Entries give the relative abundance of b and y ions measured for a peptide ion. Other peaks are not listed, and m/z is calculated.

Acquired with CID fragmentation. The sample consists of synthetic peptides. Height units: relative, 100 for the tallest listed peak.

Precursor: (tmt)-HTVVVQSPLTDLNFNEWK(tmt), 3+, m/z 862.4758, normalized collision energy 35
333.71	4	b4^2
376.28	48	y1
447.27	8	b6^2
468.28	4	b2
490.79	12	b7^2
539.32	8	b8^2
562.36	64	y2
567.35	8	b3
590.32	4	y7^2
595.86	16	b9^2
646.38	16	b10^2
647.84	12	y8^2
666.41	36	b4
691.40	32	y3
698.36	12	y9^2
703.90	100	b11^2
754.90	8	y10^2
760.44	36	b12^2
765.48	32	b5
803.43	76	y11^2
805.44	60	y4
817.46	76	b13^2
846.94	8	y12^2
890.99	64	b14^2
893.54	36	b6
948.01	32	b15^2
952.51	36	y5
960.51	4	y14^2
980.57	44	b7
1010.04	16	y15^2
1012.54	72	b16^2
1059.58	8	y16^2
1066.55	56	y6
1179.64	16	y7
1190.71	12	b9
1294.66	12	y8
1395.71	4	y9
1406.78	4	b11

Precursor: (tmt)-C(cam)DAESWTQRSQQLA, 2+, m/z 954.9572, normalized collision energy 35
331.20	1	y3
390.20	10	b1
459.26	2	y4
505.23	63	b2
576.26	13	b3
667.33	2	y11^2
682.32	10	b9^2
702.39	9	y6
702.85	2	y12^2
705.31	34	b4
725.83	5	b10^2
760.36	2	y13^2
789.86	19	b11^2
792.34	15	b5
830.45	15	y7
853.89	95	b12^2
910.43	100	b13^2
931.50	30	y8
978.42	9	b6
1079.47	7	b7
1117.57	10	y9
1204.61	36	y10
1207.53	6	b8
1333.65	7	y11
1363.63	3	b9
1404.69	53	y12
1450.66	3	b10
1519.71	9	y13
1578.72	2	b11

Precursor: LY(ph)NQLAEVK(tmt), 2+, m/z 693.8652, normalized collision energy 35
357.12	10	b2
376.28	83	y1
458.79	1	y6^2
471.16	9	b3
475.34	57	y2
515.81	2	y7^2
599.22	26	b4
604.39	59	y3
637.32	4	y8^2
675.42	100	y4
712.31	38	b5
783.34	26	b6
788.51	27	y5
912.39	28	b7
916.57	9	y6
1011.45	45	b8
1030.61	13	y7

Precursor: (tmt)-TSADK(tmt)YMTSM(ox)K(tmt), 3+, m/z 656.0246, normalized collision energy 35
562.82	50	b6^2
604.31	100	b4
628.34	100	b7^2
681.88	100	y7^2

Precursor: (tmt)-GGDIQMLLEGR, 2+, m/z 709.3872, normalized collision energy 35
232.14	100	y2
287.19	5	b1
344.21	5	b2
361.18	5	y3
459.24	70	b3
474.27	5	y4
480.27	5	y8^2
572.32	7	b4
587.35	5	y5
718.39	5	y6
831.42	25	b6
846.45	7	y7
944.51	23	b7
959.53	95	y8
1057.59	18	b8
1074.56	2	y9
1131.58	5	y10
1186.63	43	b9
1243.66	11	b10

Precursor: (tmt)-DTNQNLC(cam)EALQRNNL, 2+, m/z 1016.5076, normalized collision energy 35
345.20	15	b1
446.24	4	b2
479.26	1	y8^2
516.29	6	y4
559.27	1	y9^2
560.29	9	b3
644.35	10	y5
688.35	11	b4
757.43	11	y6
802.39	22	b5
828.47	38	y7
836.92	19	b12^2
844.41	3	y14^2
893.94	25	b13^2
915.47	23	b6
950.96	100	b14^2
957.51	10	y8
1075.50	11	b7
1117.54	20	y9
1204.55	31	b8
1230.63	12	y10
1275.58	18	b9
1344.67	14	y11
1388.67	17	b10
1472.73	7	y12
1516.73	8	b11
1586.77	6	y13
1672.83	1	b12
1687.82	21	y14

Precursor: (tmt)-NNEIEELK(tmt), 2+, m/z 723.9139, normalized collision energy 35
344.21	21	b1
376.28	49	y1
430.77	9	y5^2
458.26	25	b2
489.36	83	y2
587.30	98	b3
618.40	58	y3
700.38	55	b4
747.45	63	y4
829.43	73	b5
860.53	82	y5
958.47	100	b6
989.57	22	y6
1071.55	52	b7
1103.61	31	y7

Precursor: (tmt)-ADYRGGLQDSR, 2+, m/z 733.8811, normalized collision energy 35
262.15	53	y2
301.21	2	b1
377.18	2	y3
416.23	38	b2
481.77	1	b7^2
505.24	1	y4
526.27	51	y9^2
545.80	2	b8^2
579.30	2	b3
583.78	4	y10^2
603.31	7	b9^2
618.32	1	y5
646.83	7	b10^2
675.34	5	y6
792.42	1	b5
849.44	1	b6
1051.53	28	y9
1090.58	2	b8
1166.55	1	y10
1205.61	100	b9
1292.64	5	b10

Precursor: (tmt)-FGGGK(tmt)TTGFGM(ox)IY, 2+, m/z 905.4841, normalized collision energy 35
377.24	7	b1
434.26	3	b2
491.28	2	b3
503.81	3	b6^2
548.30	2	b4
554.33	7	b7^2
582.84	10	b8^2
656.38	27	b9^2
684.89	53	b10^2
703.31	1	y6
717.37	2	y12^2
758.41	100	b11^2
804.36	2	y7
814.95	50	b12^2
1006.61	7	b6
1107.66	7	b7
1164.68	4	b8
1311.75	5	b9
1319.69	1	y10
1368.77	3	b10
1376.71	2	y11
1433.73	7	y12